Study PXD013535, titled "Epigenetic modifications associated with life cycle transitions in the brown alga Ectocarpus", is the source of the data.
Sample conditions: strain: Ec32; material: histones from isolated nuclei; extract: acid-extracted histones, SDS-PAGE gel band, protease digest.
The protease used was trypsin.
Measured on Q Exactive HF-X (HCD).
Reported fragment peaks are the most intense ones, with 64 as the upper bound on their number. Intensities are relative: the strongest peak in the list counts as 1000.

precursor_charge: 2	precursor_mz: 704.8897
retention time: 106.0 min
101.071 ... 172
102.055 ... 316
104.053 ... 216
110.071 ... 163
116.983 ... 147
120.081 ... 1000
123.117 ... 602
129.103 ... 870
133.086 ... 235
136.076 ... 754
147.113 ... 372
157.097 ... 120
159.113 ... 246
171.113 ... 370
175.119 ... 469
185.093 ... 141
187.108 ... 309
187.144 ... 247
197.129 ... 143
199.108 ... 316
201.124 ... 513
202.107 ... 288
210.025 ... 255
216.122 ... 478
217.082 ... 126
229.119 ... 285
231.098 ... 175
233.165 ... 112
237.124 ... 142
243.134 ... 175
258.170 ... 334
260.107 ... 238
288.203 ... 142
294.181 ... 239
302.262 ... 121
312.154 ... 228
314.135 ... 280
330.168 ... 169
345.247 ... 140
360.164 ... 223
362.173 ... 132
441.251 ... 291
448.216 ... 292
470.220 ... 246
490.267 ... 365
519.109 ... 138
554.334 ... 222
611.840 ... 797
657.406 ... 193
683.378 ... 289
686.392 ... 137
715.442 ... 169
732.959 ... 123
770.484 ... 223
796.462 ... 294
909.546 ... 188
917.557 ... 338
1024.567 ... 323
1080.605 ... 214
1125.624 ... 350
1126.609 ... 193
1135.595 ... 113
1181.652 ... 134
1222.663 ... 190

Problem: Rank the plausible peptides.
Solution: VSPTDLLEIFFK, very strong

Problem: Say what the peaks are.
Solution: imm. E at 102.055, imm. F at 120.081, y(1)-H2O at 129.103, y(1) at 147.113, a(2) at 159.113, b(2) at 187.108, y(2) at 294.181, internal TDL-H2O at 312.154, internal PTD at 314.135, internal TDL at 330.168, y(3) at 441.251, y(4) at 554.334, y(10) 2+ at 611.840, y(5) at 683.378, y(6) at 796.462, y(7) at 909.546, y(8) at 1024.567, y(9) at 1125.624, y(10) at 1222.663

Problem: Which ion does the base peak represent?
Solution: What appears at m/z 120.081 is imm. F, namely the immonium ion of phenylalanine.

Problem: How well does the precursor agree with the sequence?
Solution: Since the calculated m/z is 704.8898, the error works out to -0.1 ppm.